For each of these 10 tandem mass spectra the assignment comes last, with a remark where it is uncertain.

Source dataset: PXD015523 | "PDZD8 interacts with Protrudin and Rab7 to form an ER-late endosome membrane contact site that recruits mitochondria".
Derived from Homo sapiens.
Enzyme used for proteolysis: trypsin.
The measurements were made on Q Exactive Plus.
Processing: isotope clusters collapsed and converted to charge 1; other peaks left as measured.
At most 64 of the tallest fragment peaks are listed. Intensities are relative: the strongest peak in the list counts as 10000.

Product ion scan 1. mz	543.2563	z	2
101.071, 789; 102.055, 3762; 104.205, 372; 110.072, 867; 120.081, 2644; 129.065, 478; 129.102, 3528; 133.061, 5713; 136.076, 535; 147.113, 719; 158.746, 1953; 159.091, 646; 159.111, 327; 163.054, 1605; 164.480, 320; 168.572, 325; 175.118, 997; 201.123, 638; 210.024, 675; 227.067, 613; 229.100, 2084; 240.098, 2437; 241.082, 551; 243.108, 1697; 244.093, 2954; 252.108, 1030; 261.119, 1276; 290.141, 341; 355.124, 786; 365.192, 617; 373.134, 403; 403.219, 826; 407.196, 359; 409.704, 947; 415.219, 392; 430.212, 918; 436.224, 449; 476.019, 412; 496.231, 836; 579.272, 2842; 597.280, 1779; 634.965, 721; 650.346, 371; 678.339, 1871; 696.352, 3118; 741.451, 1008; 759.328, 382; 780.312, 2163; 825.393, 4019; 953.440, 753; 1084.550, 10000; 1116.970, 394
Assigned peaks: y1 +N = 133.061, y2 +Q = 261.119, b2 +HN = 252.108, b3 +L = 365.192, b4 +M = 496.231, b5 +T = 597.280, b6 +V = 696.352, b7 +E = 825.393, y2-H2O = 243.108, y2-NH3 = 244.093, y3-NH3 = 373.134, b5-H2O = 579.272, b5-H2O²⁺ = 290.141, b6-H2O = 678.339, imm Q = 101.071, imm E = 102.055, imm H = 110.072
Plausible peptides:
- HNLMTVEQN (0.99)
Modifications: none; Mass error: +0.8 ppm; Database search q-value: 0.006; Protein match: Serine/threonine-protein kinase PRP4 homolog (PRP4K, Q13523); Peptide ends: one end was not made by the enzyme; Residues the ladder does not order: H1-N2

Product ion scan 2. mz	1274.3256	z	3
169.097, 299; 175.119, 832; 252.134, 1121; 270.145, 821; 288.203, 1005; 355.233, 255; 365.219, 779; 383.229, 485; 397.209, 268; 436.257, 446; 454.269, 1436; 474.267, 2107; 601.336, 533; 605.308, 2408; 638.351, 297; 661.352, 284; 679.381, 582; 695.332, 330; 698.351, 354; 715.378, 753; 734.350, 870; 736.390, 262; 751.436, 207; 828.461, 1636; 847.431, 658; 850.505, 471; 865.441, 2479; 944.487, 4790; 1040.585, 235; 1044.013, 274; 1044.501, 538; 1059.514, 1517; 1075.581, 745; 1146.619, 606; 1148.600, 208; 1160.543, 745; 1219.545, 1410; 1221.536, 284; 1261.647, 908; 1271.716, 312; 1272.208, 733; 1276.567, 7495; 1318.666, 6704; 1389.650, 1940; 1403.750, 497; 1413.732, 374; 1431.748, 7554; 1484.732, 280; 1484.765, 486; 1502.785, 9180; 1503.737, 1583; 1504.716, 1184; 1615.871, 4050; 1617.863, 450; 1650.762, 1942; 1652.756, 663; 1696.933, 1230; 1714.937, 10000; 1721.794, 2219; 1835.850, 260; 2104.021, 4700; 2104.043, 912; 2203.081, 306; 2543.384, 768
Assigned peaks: y1 +R = 175.119, y2 +L = 288.203, y4 +GE = 474.267, y5 +M = 605.308, y6 +E = 734.350, y7 +L = 847.431, y8 +P = 944.487, y9 +D = 1059.514, y10 +C[Carbamidomethyl] = 1219.545, y11 +G = 1276.567, y12 +L = 1389.650, y12²⁺ = 695.332, y14 +FN = 1650.762, y15 +A = 1721.794, y19 = 2104.021, y20 +V = 2203.081, b8 = 679.381, b10 +GE = 865.441, b12 +PL = 1075.581, b13 +A = 1146.619, b14 +D = 1261.647, b15 +G = 1318.666, b16 +L = 1431.748, b17 +A = 1502.785, b18 +L = 1615.871, b19 +V = 1714.937, b16-H2O = 1413.732, b17-H2O = 1484.765, b19-H2O = 1696.933, a16 = 1403.750, int(PA) = 169.097, int(PAT-H2O) = 252.134, int(PAT) = 270.145, int(GLAL) = 355.233, int(PATL) = 383.229, int(PLGE) = 397.209, int(PATLA) = 454.269, int(PATLAF) = 601.336
Plausible peptides:
- LGPGSGPLGEPLADGLALVPATLAFNLGC[Carbamidomethyl]DPLEMGELR picked at isotope +3 (0.99)
Modifications: carbamidomethylation on C29; Protein match: Peroxisomal ATPase PEX6 (PEX6, Q13608); Residues the ladder does not order: L1-L8, G9-E10, P11-L12, P20-L23, F25-N26, G35-E36

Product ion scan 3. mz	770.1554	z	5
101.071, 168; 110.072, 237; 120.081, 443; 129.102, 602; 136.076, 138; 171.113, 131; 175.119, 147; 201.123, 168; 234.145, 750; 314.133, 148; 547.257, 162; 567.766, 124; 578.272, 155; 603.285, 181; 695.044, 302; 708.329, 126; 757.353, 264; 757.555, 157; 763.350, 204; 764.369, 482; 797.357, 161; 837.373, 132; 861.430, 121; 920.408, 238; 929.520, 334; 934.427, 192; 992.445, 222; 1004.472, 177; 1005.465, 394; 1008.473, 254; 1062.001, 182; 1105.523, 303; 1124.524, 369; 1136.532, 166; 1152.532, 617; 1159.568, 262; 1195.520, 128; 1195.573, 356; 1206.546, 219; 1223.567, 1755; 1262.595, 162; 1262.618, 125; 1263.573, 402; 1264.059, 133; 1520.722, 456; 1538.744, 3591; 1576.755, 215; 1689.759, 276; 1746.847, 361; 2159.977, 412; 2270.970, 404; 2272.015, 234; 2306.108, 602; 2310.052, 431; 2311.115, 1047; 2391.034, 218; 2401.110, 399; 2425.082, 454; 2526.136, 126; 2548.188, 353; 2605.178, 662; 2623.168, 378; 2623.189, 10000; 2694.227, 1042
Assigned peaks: y2 +SK = 234.145, y6 = 708.329, y7 +E = 837.373, y8 +P = 934.427, y11 +EAK = 1262.595, y13 +WK = 1576.755, y20 = 2310.052, y21 +D = 2425.082, y22 +T = 2526.136, y22²⁺ = 1263.573, y23 +P = 2623.189, y24 +A = 2694.227, b8 = 1005.465, b9 +F = 1152.532, b10 +A = 1223.567, b16²⁺ = 920.408, y1-H2O = 129.102, y23-H2O = 2605.178, b9-H2O²⁺ = 567.766, b10-CH4SO = 1159.568, b10-NH3 = 1206.546, b10-H2O²⁺ = 603.285, a10 = 1195.573, int(AV) = 171.113, int(PTD) = 314.133, imm Q = 101.071, imm H = 110.072, imm F = 120.081
Plausible peptides:
- HKFM[Oxidation]VQSMFAPTDTSDMEAVWKEAKPEDLMDSK picked at isotope +1 (0.65)
- HKFMVQSM[Oxidation]FAPTDTSDMEAVWKEAKPEDLMDSK picked at isotope +1 (0.20)
Protein match: Vesicle-associated membrane protein-associated protein B/C (VAPB, O95292)

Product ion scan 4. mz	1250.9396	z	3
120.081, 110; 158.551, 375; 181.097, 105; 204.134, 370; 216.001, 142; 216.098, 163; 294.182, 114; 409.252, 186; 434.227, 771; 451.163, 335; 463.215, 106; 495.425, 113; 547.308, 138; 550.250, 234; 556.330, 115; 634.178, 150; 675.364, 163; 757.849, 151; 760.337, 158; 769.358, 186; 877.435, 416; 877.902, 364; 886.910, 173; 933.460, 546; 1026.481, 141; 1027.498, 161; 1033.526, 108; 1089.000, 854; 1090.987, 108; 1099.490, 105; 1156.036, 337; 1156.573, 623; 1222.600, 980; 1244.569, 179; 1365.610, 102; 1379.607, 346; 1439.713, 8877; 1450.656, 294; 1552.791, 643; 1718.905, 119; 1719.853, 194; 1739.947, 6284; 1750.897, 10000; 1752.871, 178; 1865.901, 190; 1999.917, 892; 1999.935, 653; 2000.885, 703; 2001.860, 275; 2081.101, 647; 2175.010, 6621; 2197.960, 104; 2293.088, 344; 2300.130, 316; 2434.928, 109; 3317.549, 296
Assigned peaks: y2 +GK = 204.134, y4 +TE = 434.227, y5 +I = 547.308, y6 +Q = 675.364, y9 +SQH = 1027.498, y10 +E = 1156.573, y13 +PSV = 1439.713, y14 +L = 1552.791, y16 +PT = 1750.897, y17 +D = 1865.901, y17²⁺ = 933.460, y19²⁺ +SL = 1033.526, y21 +SF = 2300.130, b2 +SQ = 216.098, b13 = 1379.607, b14 +A = 1450.656, b15²⁺ +S = 769.358, b19 = 1999.917, b21²⁺ +PT = 1099.490, b22²⁺ +L = 1156.036, b15-H2O²⁺ = 760.337, b17-NH3²⁺ = 877.902, b21-NH3²⁺ = 1090.987, b22-H2O = 2293.088, int(FSLD) = 463.215, imm F = 120.081
Plausible peptides:
- SQSTTSSKSENEIASFSLDPTLPSVESQHQITEGK picked at isotope +1 (0.90)
Modifications: none; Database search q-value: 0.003; Protein match: Probable E3 ubiquitin-protein ligase HERC1 (HERC1, Q15751); Residues the ladder does not order: S1-Q2, S3-I13, S17-L18, P20-T21, P23-V25, S27-H29, T32-E33, G34-K35

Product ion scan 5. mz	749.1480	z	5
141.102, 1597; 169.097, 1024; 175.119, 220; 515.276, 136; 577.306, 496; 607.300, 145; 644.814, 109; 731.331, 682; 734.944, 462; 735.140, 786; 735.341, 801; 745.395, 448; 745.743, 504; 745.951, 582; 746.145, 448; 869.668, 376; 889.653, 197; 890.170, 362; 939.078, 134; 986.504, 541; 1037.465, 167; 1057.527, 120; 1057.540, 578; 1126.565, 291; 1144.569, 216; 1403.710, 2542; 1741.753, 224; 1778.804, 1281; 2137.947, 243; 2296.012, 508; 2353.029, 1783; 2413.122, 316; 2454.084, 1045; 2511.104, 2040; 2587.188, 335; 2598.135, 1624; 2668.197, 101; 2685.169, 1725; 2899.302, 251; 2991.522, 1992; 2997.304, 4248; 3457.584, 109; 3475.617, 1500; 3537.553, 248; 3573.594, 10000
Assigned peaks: y1 +R = 175.119, y14 = 1403.710, y18 = 1741.753, y22 = 2137.947, y24 +SA = 2296.012, y25 +G = 2353.029, y26 +T = 2454.084, y27 +G = 2511.104, y28 +S = 2598.135, y29 +S = 2685.169, y33 = 2997.304, y34³⁺ +L = 1037.465, y38 = 3573.594, b2 +AP = 169.097, b7 = 745.395, b10 +PSG = 986.504, b11 +A = 1057.540, b12 +S = 1144.569, b14²⁺ +SG = 644.814, y27-H3PO4 = 2413.122, y29-H3PO4 = 2587.188, y33-H3PO4 = 2899.302, y38-H3PO4 = 3475.617, y38-NH3²⁺ = 1778.804, b12-H2O = 1126.565, b13-H2O²⁺ = 607.300, a2 = 141.102, p-NH3⁵⁺ = 745.743, int(PQTHL) = 577.306
Plausible peptides:
- APPQTHLPSGASSGTGSASATHGGGS[Phospho]PPGTRGPGASVHDR (0.60)
- APPQTHLPSGASSGTGSAS[Phospho]ATHGGGSPPGTRGPGASVHDR (0.10)
- APPQTHLPSGASSGTGS[Phospho]ASATHGGGSPPGTRGPGASVHDR (0.05)

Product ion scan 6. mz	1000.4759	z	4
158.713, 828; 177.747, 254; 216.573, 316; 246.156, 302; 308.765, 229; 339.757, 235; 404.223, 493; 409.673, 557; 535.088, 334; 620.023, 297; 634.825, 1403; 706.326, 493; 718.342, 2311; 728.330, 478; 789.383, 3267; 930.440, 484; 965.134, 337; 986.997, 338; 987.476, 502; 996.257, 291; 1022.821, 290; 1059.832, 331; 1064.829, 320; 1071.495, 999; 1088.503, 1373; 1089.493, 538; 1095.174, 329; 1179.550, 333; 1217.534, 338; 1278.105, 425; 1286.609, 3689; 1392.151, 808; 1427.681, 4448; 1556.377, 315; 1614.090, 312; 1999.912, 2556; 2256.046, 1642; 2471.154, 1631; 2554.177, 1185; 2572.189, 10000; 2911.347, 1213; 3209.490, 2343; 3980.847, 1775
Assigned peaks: y2 +AR = 246.156, y4 +AS = 404.223, y8 = 718.342, y9 +A = 789.383, y12 +GNQ = 1088.503, y13 +E = 1217.534, y15 +PI = 1427.681, b16²⁺ = 930.440, b17²⁺ +L = 986.997, b20 +N[Ammonia-loss]GE = 2256.046, b22 +TN = 2471.154, b23 +T = 2572.189, b23²⁺ = 1286.609, b26 +PIE = 2911.347, y12-NH3 = 1071.495, b23-H2O = 2554.177, b23-NH3²⁺ = 1278.105
Plausible peptides:
- FREIQQELSSGRNEGQLN[Ammonia-loss]GETNTPIEGNQAGDAAASAR (0.20)
- FREIQQELSSGRNEGQLNGETN[Ammonia-loss]TPIEGNQAGDAAASAR (0.15)

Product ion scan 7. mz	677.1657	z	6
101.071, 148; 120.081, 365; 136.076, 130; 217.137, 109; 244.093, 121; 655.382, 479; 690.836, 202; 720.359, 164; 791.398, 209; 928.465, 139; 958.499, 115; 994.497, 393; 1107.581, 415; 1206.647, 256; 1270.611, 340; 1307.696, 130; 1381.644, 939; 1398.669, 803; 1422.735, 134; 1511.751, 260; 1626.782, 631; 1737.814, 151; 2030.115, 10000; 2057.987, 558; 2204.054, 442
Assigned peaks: y7 = 720.359, y8 +A = 791.398, y9 +H = 928.465, y12 +NDI = 1270.611, y13 +Q = 1398.669, y14 +I = 1511.751, y15 +D = 1626.782, y19 = 2057.987, b9 = 994.497, b10 +I = 1107.581, b11 +V = 1206.647, b12 +T = 1307.696, b20 = 2204.054, y13-NH3 = 1381.644, y13-H2O²⁺ = 690.836, y16-NH3 = 1737.814, imm Q = 101.071, imm F = 120.081, imm Y = 136.076
Plausible peptides:
- SADHKNLEVIVTNGYDKDGFVQDIQNDIHASSSLNGR picked at isotope +1 (0.45)
- SADHKNLEVIVTN[Deamidated]GYDKDGFVQDIQNDIHASSSLNGR (0.45)
Protein match: Acyl-CoA-binding domain-containing protein 5 (ACBD5, Q5T8D3)

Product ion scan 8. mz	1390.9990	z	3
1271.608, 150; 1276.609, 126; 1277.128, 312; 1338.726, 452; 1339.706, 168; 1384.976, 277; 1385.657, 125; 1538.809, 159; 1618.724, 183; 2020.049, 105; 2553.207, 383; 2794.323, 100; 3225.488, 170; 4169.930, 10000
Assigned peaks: y12 = 1338.726, y23²⁺ = 1276.609, y30 = 3225.488, b15 = 1618.724, p-NH3³⁺ = 1384.976, p = 4169.930
Plausible peptides:
- TEEQKTEVEETAGSVPAEELVEMDAEPQEAEPAKELVK picked at isotope +1 (0.60)

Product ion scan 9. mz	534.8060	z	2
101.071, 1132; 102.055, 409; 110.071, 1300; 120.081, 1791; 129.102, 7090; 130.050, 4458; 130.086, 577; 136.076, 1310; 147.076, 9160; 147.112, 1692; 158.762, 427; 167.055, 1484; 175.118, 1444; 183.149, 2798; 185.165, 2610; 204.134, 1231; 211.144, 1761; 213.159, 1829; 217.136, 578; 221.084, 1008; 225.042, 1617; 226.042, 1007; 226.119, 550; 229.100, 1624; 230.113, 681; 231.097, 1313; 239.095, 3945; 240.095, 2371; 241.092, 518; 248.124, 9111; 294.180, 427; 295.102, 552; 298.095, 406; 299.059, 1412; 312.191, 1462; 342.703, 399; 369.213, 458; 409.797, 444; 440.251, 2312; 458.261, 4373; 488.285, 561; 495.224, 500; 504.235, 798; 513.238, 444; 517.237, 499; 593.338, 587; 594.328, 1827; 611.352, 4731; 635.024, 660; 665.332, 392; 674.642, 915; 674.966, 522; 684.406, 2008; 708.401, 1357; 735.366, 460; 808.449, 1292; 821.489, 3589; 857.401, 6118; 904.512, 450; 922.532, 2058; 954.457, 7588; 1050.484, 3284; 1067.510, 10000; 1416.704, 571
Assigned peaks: y1 +Q = 147.076, y2 +T = 248.124, y4 +PL = 458.261, b6 = 611.352, b7 +P = 708.401, b8 +L = 821.489, b9 +T = 922.532, y1-NH3 = 130.050, y2-H2O = 230.113, y2-NH3 = 231.097, y4-H2O = 440.251, y8-H2O = 808.449, b2-NH3 = 226.119, b6-H2O = 593.338, b6-NH3 = 594.328, int(PLT-H2O) = 294.180, int(PLT) = 312.191, int(PASL) = 369.213, imm Q = 101.071
Plausible peptides:
- KNPASLPLTQ (0.85)
Modifications: none; Mass error: -0.1 ppm; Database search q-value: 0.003; Protein match: Treacle protein (TCOF1, Q13428); Peptide ends: one end was not made by the enzyme; Residues the ladder does not order: K1-L6

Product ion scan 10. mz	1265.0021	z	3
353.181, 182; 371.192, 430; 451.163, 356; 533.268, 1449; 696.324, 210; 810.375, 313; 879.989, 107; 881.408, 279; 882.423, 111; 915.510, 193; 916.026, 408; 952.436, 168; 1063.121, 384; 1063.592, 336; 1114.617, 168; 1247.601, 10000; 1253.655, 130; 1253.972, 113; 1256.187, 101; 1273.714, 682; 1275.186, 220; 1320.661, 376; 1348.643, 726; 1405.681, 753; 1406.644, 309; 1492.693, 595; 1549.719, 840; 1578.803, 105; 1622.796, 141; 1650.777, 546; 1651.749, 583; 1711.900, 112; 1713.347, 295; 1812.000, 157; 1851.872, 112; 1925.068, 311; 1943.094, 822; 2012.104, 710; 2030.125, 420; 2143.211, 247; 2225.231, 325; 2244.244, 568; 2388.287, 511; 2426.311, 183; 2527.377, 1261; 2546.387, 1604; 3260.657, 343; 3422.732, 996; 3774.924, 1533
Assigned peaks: y5 = 533.268, y6 +Y = 696.324, y7 +N = 810.375, y8 +A = 881.408, y9 +A = 952.436, y12 +PPT = 1247.601, y13 +T = 1348.643, y14 +G = 1405.681, y15 +S = 1492.693, y16 +G = 1549.719, y17 +T = 1650.777, y18²⁺ +L = 882.423, y36²⁺ = 1711.900, b4 = 371.192, b19²⁺ = 879.989, b20²⁺ +A = 915.510, b21 +L = 1943.094, b22 +S = 2030.125, b23 +L = 2143.211, b24 +T = 2244.244, b26 +GS = 2388.287, b28 +GT = 2546.387, b28²⁺ = 1273.714, b4-H2O = 353.181, b20-H2O = 1812.000, b21-H2O = 1925.068, b22-H2O = 2012.104, b23-H2O²⁺ = 1063.121, b23-NH3²⁺ = 1063.592
Plausible peptides:
- TPTAPAVNLAGAR[Methyl]TPAALAALSLTGSGTPPTAANYPSSSR (0.30)